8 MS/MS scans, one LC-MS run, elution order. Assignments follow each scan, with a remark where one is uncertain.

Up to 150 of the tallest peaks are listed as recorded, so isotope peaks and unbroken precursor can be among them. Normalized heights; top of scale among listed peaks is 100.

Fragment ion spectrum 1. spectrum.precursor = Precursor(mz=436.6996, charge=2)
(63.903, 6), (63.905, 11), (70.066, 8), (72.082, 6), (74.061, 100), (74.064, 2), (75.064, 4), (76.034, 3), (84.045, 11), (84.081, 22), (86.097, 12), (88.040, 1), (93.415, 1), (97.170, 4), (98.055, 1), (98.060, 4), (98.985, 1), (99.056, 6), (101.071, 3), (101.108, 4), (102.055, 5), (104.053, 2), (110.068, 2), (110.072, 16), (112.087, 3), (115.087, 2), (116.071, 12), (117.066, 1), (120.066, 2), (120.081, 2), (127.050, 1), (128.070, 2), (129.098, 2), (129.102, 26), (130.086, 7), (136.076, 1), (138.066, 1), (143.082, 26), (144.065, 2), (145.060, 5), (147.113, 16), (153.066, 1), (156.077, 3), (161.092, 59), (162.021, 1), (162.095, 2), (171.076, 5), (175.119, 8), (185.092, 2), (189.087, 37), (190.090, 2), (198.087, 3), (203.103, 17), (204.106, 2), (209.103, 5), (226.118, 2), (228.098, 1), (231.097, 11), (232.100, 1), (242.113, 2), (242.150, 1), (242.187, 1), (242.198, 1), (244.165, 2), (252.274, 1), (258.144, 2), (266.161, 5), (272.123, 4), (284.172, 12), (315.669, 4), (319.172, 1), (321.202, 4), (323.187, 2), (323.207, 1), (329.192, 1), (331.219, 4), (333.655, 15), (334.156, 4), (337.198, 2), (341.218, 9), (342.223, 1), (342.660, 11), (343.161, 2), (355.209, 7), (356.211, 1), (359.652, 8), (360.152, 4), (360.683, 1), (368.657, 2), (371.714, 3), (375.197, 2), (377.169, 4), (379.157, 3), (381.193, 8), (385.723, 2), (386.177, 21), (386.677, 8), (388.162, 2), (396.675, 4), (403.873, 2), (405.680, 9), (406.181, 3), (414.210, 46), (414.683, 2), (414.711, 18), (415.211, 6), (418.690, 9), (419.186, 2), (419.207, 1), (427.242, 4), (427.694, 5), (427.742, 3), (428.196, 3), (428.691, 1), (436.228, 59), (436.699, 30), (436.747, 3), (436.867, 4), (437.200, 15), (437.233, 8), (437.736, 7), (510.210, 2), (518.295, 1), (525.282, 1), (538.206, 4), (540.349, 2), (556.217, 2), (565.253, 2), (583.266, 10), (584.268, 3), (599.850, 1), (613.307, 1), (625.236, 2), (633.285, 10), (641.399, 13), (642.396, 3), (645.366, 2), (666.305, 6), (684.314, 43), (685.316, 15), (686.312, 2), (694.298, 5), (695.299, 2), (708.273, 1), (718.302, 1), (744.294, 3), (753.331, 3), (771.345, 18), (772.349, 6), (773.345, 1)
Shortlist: unknown

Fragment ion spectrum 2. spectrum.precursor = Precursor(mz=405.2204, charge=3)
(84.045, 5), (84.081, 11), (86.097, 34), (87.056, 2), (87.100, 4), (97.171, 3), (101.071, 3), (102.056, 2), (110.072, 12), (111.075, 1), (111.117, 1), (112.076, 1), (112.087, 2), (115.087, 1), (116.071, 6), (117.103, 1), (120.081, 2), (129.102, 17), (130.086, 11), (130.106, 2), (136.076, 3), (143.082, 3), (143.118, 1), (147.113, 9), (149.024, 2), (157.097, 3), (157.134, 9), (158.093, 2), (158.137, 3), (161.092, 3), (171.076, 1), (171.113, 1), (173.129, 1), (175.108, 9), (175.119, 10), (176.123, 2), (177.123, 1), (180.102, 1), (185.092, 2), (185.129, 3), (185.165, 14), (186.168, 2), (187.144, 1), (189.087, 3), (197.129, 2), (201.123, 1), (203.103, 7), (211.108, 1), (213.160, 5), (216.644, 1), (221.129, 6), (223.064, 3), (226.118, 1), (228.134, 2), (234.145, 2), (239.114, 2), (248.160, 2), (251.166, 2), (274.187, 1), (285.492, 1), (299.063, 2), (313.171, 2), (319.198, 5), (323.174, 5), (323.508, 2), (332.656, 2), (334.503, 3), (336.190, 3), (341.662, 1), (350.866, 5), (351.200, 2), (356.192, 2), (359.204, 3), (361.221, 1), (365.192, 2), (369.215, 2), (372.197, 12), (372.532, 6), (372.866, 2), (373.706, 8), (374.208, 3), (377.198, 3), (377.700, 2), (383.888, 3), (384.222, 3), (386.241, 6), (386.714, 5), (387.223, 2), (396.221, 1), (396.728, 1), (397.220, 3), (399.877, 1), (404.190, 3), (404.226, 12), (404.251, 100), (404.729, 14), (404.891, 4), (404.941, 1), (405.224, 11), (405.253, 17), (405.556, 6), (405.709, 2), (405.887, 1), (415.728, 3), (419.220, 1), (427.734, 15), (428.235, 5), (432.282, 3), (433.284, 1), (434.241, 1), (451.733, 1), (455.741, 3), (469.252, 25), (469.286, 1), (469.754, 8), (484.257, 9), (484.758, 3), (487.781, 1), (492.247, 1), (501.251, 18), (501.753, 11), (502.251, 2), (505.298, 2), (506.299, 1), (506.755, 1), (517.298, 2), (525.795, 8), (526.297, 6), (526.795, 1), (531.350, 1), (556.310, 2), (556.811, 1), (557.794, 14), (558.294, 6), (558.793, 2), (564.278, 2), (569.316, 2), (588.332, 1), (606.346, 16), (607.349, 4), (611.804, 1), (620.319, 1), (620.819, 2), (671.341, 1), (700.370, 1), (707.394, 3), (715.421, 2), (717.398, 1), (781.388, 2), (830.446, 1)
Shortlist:
#1 VLM(ox)HSEAVRR: highly likely, 90%
Cleavages seen: 6 of 9
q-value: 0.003
Explained peaks: 175.119 y1+; 251.166 y4++; 717.398 y6+; 359.204 y6++; 427.734 y7++; 285.492 y7+++; 501.251 y8++; 334.503 y8+++; 557.794 y9++; 372.197 y9+++; 213.160 b2+; 158.093 y1-NH3+; 700.370 y6-NH3+; 419.220 y7-NH3++; 469.252 y8-CH4SO++; 492.247 y8-H2O++; 525.795 y9-CH4SO++; 185.165 a2+; 383.888 prec-CH4SO+++; 405.224 prec+++; 84.045 imm(E-H2O); 86.097 imm(L/I); 102.056 imm(E); 110.072 imm(H); 112.087 imm(R-NH3); 87.100 imm(L/I) isotope; 111.075 imm(H) isotope; 176.123 y1+ isotope; 186.168 a2+ isotope; 372.532 y9+++ isotope; 372.866 y9+++ 2nd isotope; 384.222 prec-CH4SO+++ isotope; 405.556 prec+++ isotope; 405.887 prec+++ 2nd isotope; 428.235 y7++ isotope; 469.754 y8-CH4SO++ isotope; 501.753 y8++ isotope; 502.251 y8++ 2nd isotope; 526.297 y9-CH4SO++ isotope; 526.795 y9-CH4SO++ 2nd isotope; 558.294 y9++ isotope; 558.793 y9++ 2nd isotope

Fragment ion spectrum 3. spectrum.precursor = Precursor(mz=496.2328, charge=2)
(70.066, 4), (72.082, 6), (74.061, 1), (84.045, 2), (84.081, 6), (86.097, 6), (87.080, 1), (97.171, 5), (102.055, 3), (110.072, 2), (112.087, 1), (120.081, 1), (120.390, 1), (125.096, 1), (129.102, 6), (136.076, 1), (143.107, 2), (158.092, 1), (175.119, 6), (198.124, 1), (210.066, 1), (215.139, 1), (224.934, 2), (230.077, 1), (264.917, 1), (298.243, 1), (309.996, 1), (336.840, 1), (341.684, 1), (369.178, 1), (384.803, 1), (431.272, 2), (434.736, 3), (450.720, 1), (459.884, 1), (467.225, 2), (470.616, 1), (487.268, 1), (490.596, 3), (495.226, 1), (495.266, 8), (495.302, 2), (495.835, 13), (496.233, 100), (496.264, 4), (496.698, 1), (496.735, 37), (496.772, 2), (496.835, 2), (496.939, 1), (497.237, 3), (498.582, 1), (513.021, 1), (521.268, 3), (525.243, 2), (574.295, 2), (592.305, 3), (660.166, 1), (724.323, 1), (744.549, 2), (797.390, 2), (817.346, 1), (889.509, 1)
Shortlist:
#1 (pyro)-QRQEYER: less likely, 25%
Explained peaks: 175.119 y1+; 467.225 y3+; 724.323 y5+; 525.243 b4+; 817.346 b6+; 158.092 y1-NH3+; 84.045 a1+; 496.233 prec++; 102.055 imm(E); 112.087 imm(R-NH3); 136.076 imm(Y); 496.735 prec++ isotope

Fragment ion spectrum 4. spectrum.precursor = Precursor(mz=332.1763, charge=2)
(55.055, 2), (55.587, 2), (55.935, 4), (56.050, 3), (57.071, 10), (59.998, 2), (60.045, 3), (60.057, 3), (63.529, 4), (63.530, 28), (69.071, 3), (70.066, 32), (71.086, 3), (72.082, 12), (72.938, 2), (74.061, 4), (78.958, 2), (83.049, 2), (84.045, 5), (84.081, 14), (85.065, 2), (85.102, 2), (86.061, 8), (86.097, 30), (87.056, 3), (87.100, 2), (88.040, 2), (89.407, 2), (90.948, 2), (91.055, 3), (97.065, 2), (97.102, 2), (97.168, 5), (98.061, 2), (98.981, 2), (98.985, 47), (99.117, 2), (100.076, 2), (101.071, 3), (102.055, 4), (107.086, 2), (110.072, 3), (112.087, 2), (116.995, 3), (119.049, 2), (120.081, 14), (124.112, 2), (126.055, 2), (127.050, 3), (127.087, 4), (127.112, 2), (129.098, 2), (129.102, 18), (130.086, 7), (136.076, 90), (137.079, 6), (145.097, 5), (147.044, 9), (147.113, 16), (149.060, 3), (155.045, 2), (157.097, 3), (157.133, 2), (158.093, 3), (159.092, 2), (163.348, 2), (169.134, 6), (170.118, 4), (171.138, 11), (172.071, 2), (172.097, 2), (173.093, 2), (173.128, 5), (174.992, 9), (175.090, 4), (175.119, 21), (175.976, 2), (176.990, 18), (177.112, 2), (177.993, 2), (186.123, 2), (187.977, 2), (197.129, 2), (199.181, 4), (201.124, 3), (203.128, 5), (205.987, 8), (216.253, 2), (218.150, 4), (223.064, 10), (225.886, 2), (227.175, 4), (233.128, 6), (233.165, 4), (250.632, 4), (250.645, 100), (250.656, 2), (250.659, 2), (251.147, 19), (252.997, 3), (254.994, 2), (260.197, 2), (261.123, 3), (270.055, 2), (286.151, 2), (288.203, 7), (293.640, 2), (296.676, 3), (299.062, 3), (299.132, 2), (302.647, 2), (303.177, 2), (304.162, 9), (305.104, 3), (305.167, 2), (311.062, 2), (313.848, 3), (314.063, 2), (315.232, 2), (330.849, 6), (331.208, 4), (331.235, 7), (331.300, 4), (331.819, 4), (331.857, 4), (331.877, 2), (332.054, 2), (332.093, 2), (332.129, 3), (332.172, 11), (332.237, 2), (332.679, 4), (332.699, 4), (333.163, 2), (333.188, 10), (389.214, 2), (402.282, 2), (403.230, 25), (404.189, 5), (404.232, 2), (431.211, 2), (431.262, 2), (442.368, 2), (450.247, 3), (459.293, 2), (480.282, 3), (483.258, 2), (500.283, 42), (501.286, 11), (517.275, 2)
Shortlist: unidentified

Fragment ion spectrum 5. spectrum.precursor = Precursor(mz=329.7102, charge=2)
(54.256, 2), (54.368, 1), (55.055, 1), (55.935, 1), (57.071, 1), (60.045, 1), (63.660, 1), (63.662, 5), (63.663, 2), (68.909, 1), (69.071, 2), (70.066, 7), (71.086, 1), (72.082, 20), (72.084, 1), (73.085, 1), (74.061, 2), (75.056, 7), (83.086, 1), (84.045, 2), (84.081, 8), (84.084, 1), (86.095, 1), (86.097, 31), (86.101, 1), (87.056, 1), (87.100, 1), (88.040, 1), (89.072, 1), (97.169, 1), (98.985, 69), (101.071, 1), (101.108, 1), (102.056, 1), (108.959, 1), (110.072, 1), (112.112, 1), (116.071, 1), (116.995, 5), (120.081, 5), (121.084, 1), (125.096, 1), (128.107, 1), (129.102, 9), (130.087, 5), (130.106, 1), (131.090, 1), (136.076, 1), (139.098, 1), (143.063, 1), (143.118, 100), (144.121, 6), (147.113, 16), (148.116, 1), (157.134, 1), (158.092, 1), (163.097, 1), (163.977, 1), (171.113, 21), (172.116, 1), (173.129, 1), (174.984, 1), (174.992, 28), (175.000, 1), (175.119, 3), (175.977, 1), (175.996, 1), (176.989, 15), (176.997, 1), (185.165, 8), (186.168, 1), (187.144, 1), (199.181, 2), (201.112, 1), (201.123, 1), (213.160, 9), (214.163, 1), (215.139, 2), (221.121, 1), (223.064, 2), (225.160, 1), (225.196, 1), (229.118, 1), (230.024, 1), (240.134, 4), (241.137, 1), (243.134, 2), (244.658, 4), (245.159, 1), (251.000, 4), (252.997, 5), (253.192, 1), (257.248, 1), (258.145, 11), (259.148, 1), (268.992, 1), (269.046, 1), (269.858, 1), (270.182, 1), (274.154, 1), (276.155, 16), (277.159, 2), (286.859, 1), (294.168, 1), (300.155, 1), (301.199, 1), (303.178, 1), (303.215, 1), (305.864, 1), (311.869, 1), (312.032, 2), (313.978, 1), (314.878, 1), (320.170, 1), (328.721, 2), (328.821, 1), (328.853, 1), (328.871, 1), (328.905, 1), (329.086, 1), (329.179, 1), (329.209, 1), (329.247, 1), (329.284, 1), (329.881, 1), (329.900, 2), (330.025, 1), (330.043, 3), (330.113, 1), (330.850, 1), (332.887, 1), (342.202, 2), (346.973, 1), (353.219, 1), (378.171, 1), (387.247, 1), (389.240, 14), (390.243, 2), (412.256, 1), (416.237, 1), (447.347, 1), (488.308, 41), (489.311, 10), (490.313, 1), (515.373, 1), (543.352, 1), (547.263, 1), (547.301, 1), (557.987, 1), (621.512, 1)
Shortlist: no peptide assigned

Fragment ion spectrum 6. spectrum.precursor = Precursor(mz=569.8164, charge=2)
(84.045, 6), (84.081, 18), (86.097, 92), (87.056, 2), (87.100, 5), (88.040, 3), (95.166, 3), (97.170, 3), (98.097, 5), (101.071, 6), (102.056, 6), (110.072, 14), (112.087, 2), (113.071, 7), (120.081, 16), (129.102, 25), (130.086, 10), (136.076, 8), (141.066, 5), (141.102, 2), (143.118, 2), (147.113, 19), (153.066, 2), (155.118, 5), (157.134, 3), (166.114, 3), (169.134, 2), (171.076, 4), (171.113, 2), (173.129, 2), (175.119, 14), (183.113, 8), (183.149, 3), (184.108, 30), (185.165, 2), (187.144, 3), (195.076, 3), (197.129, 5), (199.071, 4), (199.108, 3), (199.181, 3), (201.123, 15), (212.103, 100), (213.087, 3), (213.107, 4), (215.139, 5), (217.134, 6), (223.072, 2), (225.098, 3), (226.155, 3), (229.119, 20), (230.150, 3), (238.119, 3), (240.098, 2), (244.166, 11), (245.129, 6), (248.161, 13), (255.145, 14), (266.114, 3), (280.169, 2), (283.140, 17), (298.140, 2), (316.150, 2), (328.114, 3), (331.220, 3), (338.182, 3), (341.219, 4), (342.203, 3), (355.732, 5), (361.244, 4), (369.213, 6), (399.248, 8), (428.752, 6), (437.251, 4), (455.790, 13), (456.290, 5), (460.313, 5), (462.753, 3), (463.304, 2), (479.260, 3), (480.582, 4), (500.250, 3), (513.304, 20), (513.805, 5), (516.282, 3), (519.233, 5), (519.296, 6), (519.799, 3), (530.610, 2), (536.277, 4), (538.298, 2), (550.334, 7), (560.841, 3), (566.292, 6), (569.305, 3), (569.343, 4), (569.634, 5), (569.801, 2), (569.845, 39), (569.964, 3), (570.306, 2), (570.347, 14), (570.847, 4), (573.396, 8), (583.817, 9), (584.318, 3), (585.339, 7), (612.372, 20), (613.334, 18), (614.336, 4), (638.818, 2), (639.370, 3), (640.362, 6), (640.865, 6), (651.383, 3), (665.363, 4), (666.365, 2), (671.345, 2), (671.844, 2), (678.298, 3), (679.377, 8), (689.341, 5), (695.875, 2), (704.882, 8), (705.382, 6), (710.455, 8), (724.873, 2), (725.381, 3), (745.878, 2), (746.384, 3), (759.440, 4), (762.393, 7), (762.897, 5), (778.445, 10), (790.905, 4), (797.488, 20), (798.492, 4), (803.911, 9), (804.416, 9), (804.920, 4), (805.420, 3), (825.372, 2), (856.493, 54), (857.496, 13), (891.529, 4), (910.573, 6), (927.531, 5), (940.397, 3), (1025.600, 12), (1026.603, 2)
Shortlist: no peptide assigned
Seems to contain ions of: IDISHLVITK (2+), giving 147.113 y1+; 229.119 b2+; 248.161 y2+; 342.203 b3+; 361.244 y3+; 460.313 y4+; 566.292 b5+; 573.396 y5+; 679.377 b6+; 710.455 y6+; 778.445 b7+; 797.488 y7+; 891.529 b8+; 910.573 y8+; 1025.600 y9+

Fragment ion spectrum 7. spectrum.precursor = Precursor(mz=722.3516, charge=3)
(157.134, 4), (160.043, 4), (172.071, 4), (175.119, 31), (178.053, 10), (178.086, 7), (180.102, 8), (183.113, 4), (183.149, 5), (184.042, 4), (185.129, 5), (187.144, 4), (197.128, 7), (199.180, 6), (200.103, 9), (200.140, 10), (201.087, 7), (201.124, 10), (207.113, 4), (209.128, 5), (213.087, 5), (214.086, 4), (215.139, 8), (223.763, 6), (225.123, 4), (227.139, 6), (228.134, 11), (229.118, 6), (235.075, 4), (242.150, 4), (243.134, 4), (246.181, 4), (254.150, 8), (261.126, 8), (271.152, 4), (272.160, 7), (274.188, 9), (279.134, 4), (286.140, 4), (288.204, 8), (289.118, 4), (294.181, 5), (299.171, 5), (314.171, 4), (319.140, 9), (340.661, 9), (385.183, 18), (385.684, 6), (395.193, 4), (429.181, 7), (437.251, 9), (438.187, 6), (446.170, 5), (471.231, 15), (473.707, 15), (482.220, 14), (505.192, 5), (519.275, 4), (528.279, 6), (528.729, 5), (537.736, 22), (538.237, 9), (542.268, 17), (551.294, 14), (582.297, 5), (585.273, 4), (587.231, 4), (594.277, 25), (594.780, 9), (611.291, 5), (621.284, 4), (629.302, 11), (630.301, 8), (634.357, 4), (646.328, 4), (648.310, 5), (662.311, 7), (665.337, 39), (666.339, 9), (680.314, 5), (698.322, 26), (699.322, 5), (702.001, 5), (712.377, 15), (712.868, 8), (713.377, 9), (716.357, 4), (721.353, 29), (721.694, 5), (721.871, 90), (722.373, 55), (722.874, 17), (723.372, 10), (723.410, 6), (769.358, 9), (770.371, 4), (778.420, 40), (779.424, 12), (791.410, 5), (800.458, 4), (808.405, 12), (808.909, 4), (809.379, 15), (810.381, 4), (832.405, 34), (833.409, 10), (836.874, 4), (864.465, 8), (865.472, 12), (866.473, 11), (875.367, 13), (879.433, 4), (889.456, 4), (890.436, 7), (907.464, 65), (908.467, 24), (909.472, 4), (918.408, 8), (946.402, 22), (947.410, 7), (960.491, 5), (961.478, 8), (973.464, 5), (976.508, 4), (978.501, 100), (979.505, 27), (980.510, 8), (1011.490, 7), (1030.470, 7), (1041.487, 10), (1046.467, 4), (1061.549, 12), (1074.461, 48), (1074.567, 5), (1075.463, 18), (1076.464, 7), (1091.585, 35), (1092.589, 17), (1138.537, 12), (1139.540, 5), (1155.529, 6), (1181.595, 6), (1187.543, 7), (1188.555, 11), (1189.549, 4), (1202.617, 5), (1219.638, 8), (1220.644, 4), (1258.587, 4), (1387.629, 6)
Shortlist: no reliable match

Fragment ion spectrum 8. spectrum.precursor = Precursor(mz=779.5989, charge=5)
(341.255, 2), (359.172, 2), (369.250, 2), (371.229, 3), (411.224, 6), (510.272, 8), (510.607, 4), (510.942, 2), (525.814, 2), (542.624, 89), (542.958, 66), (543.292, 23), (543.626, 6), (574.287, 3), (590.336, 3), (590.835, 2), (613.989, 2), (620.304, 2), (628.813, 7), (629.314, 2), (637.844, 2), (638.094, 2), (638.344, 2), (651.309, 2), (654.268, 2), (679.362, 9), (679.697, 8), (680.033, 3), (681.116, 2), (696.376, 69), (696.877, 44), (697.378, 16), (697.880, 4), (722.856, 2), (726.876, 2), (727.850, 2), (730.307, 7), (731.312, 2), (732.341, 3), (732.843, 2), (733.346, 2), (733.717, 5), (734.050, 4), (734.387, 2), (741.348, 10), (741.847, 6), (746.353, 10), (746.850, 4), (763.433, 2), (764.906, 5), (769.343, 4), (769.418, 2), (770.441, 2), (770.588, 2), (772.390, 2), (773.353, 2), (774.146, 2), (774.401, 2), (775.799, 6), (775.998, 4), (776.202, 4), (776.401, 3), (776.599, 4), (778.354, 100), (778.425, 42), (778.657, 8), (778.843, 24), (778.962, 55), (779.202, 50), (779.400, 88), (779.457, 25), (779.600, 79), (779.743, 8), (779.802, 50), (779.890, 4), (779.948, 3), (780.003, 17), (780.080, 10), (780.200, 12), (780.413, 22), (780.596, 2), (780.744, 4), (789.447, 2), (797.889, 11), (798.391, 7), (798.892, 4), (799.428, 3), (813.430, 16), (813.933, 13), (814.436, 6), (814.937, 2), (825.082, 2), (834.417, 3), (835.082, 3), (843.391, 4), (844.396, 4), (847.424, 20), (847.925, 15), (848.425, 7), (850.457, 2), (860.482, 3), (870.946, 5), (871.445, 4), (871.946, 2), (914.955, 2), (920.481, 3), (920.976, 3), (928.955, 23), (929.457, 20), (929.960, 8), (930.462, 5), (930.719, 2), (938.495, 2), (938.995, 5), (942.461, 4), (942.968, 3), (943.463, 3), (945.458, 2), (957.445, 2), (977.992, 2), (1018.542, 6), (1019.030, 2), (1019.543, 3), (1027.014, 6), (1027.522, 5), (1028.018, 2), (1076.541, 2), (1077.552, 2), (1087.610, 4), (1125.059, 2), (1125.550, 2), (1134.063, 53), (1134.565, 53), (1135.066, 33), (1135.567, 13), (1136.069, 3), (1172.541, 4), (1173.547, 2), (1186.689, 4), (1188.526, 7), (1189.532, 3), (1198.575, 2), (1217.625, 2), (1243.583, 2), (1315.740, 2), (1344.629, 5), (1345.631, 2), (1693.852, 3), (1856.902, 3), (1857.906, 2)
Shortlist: no peptide assigned

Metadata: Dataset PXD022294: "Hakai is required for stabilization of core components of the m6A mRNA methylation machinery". Species: Drosophila melanogaster. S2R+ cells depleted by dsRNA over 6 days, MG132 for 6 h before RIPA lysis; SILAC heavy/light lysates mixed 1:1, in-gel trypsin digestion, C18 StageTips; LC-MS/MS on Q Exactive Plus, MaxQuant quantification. The sample: strain: S2R+; material: cells; genotype: control knockdown (lacZ dsRNA). Cleaved with trypsin. Data were collected with HCD fragmentation on Q Exactive Plus.